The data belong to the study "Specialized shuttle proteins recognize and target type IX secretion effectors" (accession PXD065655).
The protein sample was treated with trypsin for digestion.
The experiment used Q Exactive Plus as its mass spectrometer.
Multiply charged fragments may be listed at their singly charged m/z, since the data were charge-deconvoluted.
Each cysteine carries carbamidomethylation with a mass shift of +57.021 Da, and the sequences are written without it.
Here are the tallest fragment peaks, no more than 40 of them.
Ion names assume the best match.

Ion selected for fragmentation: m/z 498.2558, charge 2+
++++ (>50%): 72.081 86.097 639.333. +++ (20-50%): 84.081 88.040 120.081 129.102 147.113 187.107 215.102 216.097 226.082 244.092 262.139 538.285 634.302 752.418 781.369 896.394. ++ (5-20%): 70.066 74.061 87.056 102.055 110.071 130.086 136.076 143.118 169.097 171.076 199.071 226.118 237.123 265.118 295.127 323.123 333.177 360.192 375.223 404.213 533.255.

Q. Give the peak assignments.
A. immonium T at 74.061, immonium K-NH3 at 84.081, immonium L/I at 86.097, a1 at 87.056, immonium D at 88.040, immonium E at 102.055, y1-H2O at 129.102, y1-NH3 at 130.086, immonium Y at 136.076, y1 at 147.113, a2 at 216.097, b2-H2O at 226.082, internal-TY-CO at 237.123, b2 at 244.092, y2 at 262.139, internal-TY at 265.118, y3 at 375.223, y4 at 538.285, y5 at 639.333, y6 at 752.418

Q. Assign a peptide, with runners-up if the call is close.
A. NEITYIDK [0.99]